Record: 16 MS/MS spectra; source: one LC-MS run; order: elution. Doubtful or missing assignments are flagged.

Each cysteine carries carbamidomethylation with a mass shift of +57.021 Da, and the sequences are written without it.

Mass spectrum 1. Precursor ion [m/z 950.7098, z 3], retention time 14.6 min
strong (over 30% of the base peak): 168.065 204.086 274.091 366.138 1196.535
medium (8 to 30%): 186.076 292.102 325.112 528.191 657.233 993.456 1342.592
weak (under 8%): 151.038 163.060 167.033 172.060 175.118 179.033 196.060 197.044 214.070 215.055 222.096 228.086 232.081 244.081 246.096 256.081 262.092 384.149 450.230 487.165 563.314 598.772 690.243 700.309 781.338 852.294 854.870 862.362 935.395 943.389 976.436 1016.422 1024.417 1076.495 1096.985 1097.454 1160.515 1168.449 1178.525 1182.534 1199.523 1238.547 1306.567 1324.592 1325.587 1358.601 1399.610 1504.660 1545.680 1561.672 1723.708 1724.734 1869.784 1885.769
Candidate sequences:
1. N[Glycan:HexNAc3Hex5Fuc1NeuAc1]NSDISSTR | probable
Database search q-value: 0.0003
Peak labels: 168.065 [HexNAc-2H2O oxonium], 175.118 [y1], 186.076 [HexNAc-H2O oxonium], 204.086 [HexNAc oxonium], 274.091 [NeuAc-H2O oxonium], 292.102 [NeuAc oxonium], 366.138 [HexHexNAc oxonium], 450.230 [y4], 528.191 [Hex2HexNAc oxonium], 563.314 [y5], 598.772 [Y1 2+], 657.233 [HexHexNAcNeuAc oxonium], 700.309 [Y2 2+], 781.338 [Y3 2+], 862.362 [Y4 2+], 943.389 [Y5 2+], 993.456 [Y0], 1196.535 [Y1], 1342.592 [Y1+Fuc], 1399.610 [Y2], 1545.680 [Y2+Fuc], 1561.672 [Y3], 1723.708 [Y4], 1885.769 [Y5]

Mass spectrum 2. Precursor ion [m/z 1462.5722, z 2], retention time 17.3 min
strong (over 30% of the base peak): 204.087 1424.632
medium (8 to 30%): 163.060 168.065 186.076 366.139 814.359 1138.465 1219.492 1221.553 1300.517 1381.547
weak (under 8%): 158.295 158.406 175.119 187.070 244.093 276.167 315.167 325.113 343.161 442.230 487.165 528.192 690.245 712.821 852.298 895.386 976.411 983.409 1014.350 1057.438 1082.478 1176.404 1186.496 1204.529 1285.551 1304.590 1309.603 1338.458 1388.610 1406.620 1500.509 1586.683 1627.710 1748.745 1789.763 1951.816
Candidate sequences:
1. DAGVVCTN[Glycan:HexNAc2Hex8]ETR | probable
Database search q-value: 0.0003
Peak labels: 168.065 [HexNAc-2H2O oxonium], 175.119 [y1], 186.076 [HexNAc-H2O oxonium], 187.070 [b2], 204.087 [HexNAc oxonium], 244.093 [b3], 276.167 [y2], 315.167 [a4], 343.161 [b4], 366.139 [HexHexNAc oxonium], 442.230 [b5], 528.192 [Hex2HexNAc oxonium], 712.821 [Y1 2+], 814.359 [Y2 2+], 895.386 [Y3 2+], 976.411 [Y4 2+], 1057.438 [Y5 2+], 1221.553 [Y0], 1424.632 [Y1], 1627.710 [Y2], 1789.763 [Y3], 1951.816 [Y4]

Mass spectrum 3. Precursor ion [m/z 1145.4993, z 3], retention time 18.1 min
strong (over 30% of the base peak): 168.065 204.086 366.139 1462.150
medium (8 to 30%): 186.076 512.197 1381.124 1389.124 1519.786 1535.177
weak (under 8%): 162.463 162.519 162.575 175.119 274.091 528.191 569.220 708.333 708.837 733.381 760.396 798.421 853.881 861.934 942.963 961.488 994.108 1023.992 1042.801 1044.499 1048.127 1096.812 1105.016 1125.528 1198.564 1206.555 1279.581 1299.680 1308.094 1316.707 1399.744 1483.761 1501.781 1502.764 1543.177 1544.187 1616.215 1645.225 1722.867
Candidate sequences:
1. KLNYTLSQGHR with an N-glycan of about 2118 Da, composition not settled | probable
Peak labels: 168.065 [HexNAc-2H2O oxonium], 175.119 [y1], 186.076 [HexNAc-H2O oxonium], 204.086 [HexNAc oxonium], 366.139 [HexHexNAc oxonium], 512.197 [HexHexNAcFuc oxonium], 528.191 [Hex2HexNAc oxonium], 760.396 [Y1 2+], 798.421 [y7], 861.934 [Y2 2+], 942.963 [Y3 2+], 961.488 [y8], 1023.992 [Y4 2+], 1105.016 [Y5 2+], 1316.707 [Y0], 1519.786 [Y1], 1722.867 [Y2]

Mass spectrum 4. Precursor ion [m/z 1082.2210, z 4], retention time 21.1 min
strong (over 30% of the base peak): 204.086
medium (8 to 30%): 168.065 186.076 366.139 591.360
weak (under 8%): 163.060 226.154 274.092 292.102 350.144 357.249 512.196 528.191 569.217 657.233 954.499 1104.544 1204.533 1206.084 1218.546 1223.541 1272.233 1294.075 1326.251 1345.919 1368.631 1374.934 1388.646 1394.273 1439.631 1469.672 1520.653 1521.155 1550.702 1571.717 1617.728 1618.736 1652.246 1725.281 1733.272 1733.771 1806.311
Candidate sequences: not identified

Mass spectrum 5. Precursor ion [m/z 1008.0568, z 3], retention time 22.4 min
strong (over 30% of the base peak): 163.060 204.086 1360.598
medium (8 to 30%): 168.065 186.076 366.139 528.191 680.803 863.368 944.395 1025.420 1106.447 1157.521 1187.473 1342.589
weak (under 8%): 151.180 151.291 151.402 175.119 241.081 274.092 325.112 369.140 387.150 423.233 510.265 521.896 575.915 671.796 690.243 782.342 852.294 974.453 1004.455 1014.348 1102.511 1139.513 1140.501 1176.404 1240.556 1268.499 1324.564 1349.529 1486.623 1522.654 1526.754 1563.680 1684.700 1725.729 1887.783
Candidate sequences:
1. EEQFN[Glycan:HexNAc2Hex9]STFR | probable
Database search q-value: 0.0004
Peak labels: 168.065 [HexNAc-2H2O oxonium], 175.119 [y1], 186.076 [HexNAc-H2O oxonium], 204.086 [HexNAc oxonium], 241.081 [b2-H2O], 366.139 [HexHexNAc oxonium], 369.140 [b3-H2O], 387.150 [b3], 423.233 [y3], 510.265 [y4], 521.896 [Y2 3+], 528.191 [Hex2HexNAc oxonium], 575.915 [Y3 3+], 680.803 [Y1 2+], 782.342 [Y2 2+], 863.368 [Y3 2+], 944.395 [Y4 2+], 1025.420 [Y5 2+], 1157.521 [Y0], 1360.598 [Y1], 1563.680 [Y2], 1725.729 [Y3], 1887.783 [Y4]

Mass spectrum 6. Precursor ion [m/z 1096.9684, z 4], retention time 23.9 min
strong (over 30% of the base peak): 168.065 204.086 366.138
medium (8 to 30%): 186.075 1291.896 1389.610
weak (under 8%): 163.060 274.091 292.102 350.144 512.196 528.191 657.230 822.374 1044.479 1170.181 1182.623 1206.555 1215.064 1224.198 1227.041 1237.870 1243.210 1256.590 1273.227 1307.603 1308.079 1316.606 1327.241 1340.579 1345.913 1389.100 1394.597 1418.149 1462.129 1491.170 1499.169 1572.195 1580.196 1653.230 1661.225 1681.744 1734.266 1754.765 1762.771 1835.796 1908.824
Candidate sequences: unknown

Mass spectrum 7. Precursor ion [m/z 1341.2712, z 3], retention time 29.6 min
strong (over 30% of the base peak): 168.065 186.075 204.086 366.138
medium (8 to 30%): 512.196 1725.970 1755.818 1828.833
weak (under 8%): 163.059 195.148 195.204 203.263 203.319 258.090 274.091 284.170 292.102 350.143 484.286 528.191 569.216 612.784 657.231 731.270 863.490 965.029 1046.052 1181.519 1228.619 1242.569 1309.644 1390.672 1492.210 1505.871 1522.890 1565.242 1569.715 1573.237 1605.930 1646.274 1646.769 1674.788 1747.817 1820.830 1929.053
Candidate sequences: unassigned

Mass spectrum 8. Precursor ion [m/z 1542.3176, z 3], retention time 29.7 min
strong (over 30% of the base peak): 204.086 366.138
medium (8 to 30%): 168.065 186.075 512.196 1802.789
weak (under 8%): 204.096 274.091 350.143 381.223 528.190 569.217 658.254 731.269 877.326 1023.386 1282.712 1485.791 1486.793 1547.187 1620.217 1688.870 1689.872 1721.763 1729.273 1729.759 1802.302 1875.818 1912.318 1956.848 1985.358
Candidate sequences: unassigned

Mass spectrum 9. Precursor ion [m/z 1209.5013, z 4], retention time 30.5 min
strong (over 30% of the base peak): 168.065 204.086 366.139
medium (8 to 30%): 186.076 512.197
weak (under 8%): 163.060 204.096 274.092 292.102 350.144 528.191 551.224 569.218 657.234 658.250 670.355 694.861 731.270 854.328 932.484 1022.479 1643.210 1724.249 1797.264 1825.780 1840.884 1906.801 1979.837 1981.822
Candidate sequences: unknown

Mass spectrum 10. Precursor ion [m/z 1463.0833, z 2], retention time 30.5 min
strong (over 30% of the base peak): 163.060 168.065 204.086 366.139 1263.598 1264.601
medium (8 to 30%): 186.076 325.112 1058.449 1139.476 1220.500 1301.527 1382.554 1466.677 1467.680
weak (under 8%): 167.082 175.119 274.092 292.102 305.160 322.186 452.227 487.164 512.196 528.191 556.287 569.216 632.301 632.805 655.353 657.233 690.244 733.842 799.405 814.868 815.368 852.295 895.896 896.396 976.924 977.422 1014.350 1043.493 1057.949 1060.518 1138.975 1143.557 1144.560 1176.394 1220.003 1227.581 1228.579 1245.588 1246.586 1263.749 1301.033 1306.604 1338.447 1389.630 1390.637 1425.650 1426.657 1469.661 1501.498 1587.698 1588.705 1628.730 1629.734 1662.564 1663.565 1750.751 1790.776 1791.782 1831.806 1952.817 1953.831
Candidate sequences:
1. FNGSVSFFR carrying about 1865 Da of N-glycan of unsettled composition | probable
Peak labels: 168.065 [HexNAc-2H2O oxonium], 175.119 [y1], 186.076 [HexNAc-H2O oxonium], 204.086 [HexNAc oxonium], 305.160 [y2-NH3], 322.186 [y2], 366.139 [HexHexNAc oxonium], 452.227 [y3-NH3], 528.191 [Hex2HexNAc oxonium], 556.287 [y4], 632.301 [Y1 2+], 655.353 [y5], 733.842 [Y2 2+], 799.405 [y7], 814.868 [Y3 2+], 815.368 [Y3 2+ iso1], 895.896 [Y4 2+], 896.396 [Y4 2+ iso1], 976.924 [Y5 2+], 1060.518 [Y0], 1263.598 [Y1], 1264.601 [Y1 iso1], 1466.677 [Y2], 1467.680 [Y2 iso1], 1628.730 [Y3], 1629.734 [Y3 iso1], 1790.776 [Y4], 1952.817 [Y5], 1953.831 [Y5 iso1]

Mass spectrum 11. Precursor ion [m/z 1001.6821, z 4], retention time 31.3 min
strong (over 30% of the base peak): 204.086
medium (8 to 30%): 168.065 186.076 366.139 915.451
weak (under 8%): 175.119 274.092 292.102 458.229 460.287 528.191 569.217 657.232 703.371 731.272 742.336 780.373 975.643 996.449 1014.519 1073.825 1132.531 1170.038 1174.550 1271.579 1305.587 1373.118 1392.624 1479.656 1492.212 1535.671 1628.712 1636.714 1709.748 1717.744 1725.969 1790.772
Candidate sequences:
1. GLTFQQNASSMCVPDQDTAIR with an N-glycan of about 1664 Da, composition not settled, taking the precursor as the M+1 isotope peak | probable
Peak labels: 168.065 [HexNAc-2H2O oxonium], 175.119 [y1], 186.076 [HexNAc-H2O oxonium], 204.086 [HexNAc oxonium], 366.139 [HexHexNAc oxonium], 458.229 [y8 2+], 460.287 [y4], 528.191 [Hex2HexNAc oxonium], 703.371 [y6], 915.451 [y8], 1014.519 [y9], 1132.531 [y20-H2O 2+], 1170.038 [Y0 2+], 1174.550 [y10], 1271.579 [Y1 2+], 1305.587 [y11], 1373.118 [Y2 2+], 1392.624 [y12], 1479.656 [y13], 1636.714 [b15]

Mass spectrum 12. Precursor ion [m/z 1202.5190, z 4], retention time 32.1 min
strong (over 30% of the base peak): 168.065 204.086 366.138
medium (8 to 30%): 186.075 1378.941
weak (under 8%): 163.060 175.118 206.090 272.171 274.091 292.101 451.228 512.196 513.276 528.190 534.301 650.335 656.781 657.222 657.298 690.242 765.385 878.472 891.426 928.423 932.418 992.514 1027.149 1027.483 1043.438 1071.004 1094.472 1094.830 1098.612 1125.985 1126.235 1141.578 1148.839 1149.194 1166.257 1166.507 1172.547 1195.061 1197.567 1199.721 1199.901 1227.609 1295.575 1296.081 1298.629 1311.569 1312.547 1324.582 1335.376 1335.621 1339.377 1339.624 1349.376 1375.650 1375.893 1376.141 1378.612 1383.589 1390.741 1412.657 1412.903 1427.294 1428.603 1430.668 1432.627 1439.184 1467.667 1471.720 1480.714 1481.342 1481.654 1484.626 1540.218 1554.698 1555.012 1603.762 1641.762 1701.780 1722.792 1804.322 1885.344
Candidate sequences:
1. AEIHGGSLINLTWTAPGDDYDHGTAHK carrying about 1931 Da of N-glycan of unsettled composition | probable
Peak labels: 168.065 [HexNAc-2H2O oxonium], 186.075 [HexNAc-H2O oxonium], 204.086 [HexNAc oxonium], 366.138 [HexHexNAc oxonium], 451.228 [b4], 512.196 [HexHexNAcFuc oxonium], 513.276 [y5], 528.190 [Hex2HexNAc oxonium], 650.335 [y6], 656.781 [y12 2+], 765.385 [b8], 878.472 [b9], 928.423 [y8], 992.514 [b10], 1027.149 [Y1 3+], 1027.483 [Y1 3+ iso1], 1043.438 [y9], 1094.830 [Y2 3+], 1312.547 [y12], 1383.589 [y13], 1484.626 [y14], 1540.218 [Y1 2+], 1641.762 [Y2 2+], 1722.792 [Y3 2+]

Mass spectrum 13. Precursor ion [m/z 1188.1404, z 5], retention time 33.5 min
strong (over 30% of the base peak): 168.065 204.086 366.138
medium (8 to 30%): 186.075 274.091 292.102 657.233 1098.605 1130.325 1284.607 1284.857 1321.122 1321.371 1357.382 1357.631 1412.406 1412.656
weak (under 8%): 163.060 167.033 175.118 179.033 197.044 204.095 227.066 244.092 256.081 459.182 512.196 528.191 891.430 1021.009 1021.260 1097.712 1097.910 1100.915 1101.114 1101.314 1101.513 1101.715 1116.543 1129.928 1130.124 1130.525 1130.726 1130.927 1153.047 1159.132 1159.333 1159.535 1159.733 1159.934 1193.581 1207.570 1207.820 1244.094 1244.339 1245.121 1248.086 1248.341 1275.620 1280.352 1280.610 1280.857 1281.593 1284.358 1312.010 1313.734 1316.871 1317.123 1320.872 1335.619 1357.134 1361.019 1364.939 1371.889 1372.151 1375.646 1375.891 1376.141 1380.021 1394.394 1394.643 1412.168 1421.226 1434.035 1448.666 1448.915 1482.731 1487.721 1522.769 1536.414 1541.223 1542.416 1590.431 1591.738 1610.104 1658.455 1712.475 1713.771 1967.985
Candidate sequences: not identified

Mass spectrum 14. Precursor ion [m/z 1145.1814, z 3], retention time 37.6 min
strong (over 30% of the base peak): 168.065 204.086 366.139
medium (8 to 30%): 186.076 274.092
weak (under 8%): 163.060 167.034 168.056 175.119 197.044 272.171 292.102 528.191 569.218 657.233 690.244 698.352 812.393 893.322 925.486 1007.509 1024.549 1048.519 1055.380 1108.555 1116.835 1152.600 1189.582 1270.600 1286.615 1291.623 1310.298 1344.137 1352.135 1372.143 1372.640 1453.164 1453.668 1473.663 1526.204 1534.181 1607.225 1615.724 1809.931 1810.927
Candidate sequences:
1. LNDTTLQVLNTWYTK plus an N-glycan near 1623 Da; its composition is open, taking the precursor as the M+1 isotope peak | probable
Peak labels: 168.065 [HexNAc-2H2O oxonium], 186.076 [HexNAc-H2O oxonium], 204.086 [HexNAc oxonium], 366.139 [HexHexNAc oxonium], 528.191 [Hex2HexNAc oxonium], 698.352 [y5], 812.393 [y6], 925.486 [y7], 1007.509 [y8-NH3], 1024.549 [y8], 1108.555 [Y2 2+], 1152.600 [y9], 1189.582 [Y3 2+], 1270.600 [Y4 2+], 1809.931 [Y0], 1810.927 [Y0 iso1]

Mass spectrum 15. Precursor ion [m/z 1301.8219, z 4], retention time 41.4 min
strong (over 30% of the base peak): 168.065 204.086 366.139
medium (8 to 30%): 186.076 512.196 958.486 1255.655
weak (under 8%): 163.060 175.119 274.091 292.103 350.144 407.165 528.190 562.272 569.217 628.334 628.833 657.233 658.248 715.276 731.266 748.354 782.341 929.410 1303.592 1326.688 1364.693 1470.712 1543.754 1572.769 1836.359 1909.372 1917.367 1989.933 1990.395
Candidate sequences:
1. NPNNDQVFPN[Glycan:HexNAc6Hex5Fuc1NeuAc1]GTLAPSIPIWGGSWR via the M+1 peak | probable
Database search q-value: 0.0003
Peak labels: 168.065 [HexNAc-2H2O oxonium], 175.119 [y1], 186.076 [HexNAc-H2O oxonium], 204.086 [HexNAc oxonium], 274.091 [NeuAc-H2O oxonium], 292.103 [NeuAc oxonium], 366.139 [HexHexNAc oxonium], 512.196 [HexHexNAcFuc oxonium], 528.190 [Hex2HexNAc oxonium], 562.272 [y5], 628.334 [y11 2+], 628.833 [y11 2+ iso1], 657.233 [HexHexNAcNeuAc oxonium], 748.354 [y6], 782.341 [b7], 929.410 [b8], 958.486 [y8], 1255.655 [y11], 1326.688 [y12], 1470.712 [Y1 2+], 1543.754 [Y1+Fuc 2+]

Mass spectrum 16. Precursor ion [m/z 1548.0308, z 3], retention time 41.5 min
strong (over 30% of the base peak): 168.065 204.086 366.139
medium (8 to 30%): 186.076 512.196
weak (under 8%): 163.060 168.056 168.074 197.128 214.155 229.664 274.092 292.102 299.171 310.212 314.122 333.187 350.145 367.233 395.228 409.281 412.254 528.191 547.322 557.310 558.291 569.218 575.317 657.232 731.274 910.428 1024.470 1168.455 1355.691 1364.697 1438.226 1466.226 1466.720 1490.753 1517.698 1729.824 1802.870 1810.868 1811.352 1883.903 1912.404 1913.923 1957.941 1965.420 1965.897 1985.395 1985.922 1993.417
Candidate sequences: unidentified

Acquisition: Tissue samples come in paired C and N pieces from nine donors (G2–G10), possibly cancer and adjacent normal tissue. Plasma and RB samples were processed in triplicate with additional pretreatment variants (SMSC, RPR). The protein sample was treated with trypsin for digestion. Tandem mass spectra were obtained by HCD.